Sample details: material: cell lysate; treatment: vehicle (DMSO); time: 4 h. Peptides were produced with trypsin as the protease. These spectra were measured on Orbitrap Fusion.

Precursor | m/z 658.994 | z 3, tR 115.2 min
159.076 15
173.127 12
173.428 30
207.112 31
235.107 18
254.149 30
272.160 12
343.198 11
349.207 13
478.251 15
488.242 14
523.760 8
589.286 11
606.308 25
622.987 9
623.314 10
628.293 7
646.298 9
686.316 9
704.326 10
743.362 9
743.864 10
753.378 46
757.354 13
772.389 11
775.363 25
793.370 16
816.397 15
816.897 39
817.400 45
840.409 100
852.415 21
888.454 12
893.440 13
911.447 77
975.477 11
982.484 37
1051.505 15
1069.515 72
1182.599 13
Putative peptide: ASLATDSFLSAASFQETTK (0.99)
Molecular formula: C86H135N21O32
Calculated monoisotopic mass: 1973.9582 Da
Intensity explained: 84%
Bond coverage: 13 of 18
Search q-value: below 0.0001
Precursor neutral mass: 1973.960 Da
Interpreted peaks:
159.076 15 b2
173.127 12 n/a
173.428 30 n/a
207.112 31 internal-SF-CO
235.107 18 internal-SF
254.149 30 b3-H2O
272.160 12 b3
343.198 11 b4
349.207 13 y3
478.251 15 y4
488.242 14 n/a
523.760 8 n/a
589.286 11 y5-NH3
606.308 25 y5
622.987 9 n/a
623.314 10 n/a
628.293 7 b7-H2O
646.298 9 b7
686.316 9 n/a
704.326 10 n/a
743.362 9 n/a
743.864 10 n/a
753.378 46 y6
757.354 13 y14-H2O²⁺
772.389 11 n/a
775.363 25 b8-H2O
793.370 16 b8
816.397 15 n/a
816.897 39 y15²⁺
817.400 45 y15²⁺ M+1
840.409 100 y7
852.415 21 y16²⁺
888.454 12 b9-H2O
893.440 13 y8-H2O
911.447 77 y8
975.477 11 b10-H2O
982.484 37 y9
1051.505 15 y10-H2O
1069.515 72 y10
1182.599 13 y11